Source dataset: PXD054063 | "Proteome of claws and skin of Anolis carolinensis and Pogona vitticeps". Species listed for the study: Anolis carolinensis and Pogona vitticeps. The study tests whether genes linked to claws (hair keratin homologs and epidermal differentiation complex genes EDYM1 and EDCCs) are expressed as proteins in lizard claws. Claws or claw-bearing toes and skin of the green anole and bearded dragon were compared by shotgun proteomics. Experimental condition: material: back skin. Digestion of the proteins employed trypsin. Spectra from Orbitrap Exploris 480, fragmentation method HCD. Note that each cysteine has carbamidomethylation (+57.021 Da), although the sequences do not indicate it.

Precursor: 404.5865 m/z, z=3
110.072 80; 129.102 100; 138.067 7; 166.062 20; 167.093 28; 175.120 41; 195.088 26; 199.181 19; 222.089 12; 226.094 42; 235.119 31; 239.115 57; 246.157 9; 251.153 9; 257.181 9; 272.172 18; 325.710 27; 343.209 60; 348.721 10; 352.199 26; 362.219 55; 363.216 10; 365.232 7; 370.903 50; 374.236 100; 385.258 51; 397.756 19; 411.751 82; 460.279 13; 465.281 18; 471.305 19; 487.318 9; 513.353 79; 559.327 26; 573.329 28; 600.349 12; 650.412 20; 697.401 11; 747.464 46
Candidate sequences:
1) THLIPHKIPR	99%
Modified residues: none; Chemical formula: C56H94N18O12; Monoisotopic mass: 1210.7299 Da; Bonds covered: 9 of 9; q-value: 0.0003
Interpreted peaks:
110.072 Imm-H
175.120 y1
235.119 int. PH
239.115 b2
251.153 int. HL
257.181 y4²⁺
272.172 y2
325.710 y5²⁺
352.199 b3
363.216 int. PHK
370.903 y9³⁺
374.236 y6²⁺
385.258 y3
465.281 b4
487.318 y8²⁺
513.353 y4
650.412 y5
747.464 y6